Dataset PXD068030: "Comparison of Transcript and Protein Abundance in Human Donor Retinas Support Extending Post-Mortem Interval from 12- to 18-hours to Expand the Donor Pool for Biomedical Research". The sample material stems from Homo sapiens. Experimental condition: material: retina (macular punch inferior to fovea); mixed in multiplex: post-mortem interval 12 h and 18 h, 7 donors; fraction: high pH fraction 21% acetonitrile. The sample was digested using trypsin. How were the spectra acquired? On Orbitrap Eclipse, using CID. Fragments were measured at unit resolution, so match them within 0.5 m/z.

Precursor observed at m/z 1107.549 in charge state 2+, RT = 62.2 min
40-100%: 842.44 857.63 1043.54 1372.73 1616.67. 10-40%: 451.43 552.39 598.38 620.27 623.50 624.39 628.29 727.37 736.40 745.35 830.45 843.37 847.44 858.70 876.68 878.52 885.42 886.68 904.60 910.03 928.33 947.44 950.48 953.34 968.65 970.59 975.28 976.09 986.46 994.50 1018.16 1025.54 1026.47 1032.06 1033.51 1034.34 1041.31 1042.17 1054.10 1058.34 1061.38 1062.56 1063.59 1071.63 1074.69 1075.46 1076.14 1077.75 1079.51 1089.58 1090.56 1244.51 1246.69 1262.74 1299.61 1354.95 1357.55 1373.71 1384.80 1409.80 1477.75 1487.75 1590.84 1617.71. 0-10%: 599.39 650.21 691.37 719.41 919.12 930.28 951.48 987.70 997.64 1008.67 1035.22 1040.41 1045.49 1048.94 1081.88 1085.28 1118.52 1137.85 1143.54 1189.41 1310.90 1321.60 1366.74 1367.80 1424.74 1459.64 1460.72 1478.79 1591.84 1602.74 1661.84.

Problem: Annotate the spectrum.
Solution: {"y1+ +K(+304.21)": 451.43, "y2+ +F": 598.38, "y5+ +GSD": 857.63, "y6+ +I": 970.59, "y10+": 1372.73, "y11+ +D": 1487.75, "b2+ +(+304.21)-C(+57.02)Y": 628.29, "b3+ +V": 727.37, "b4+ +D": 842.44, "b6+ +GS": 986.46, "b8+ +EE": 1244.51, "b9+ +I": 1357.55, "b12+ +GSD": 1616.67, "y2+ iso1": 599.39, "b4+ iso1": 843.37, "y5+ iso1": 858.70, "y10+ iso1": 1373.71, "b12+ iso1": 1617.71}

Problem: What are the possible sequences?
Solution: (+304.21)-C(+57.02)YVDGSEEIGSDFK(+304.21)
Est. probability: 99%
Not ruled out: -

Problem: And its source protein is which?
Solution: Coxsackievirus and adenovirus receptor (CXADR, P78310), residues 146 to 159.

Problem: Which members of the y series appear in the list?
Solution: y1, y2, y5, y6, y10 and y11.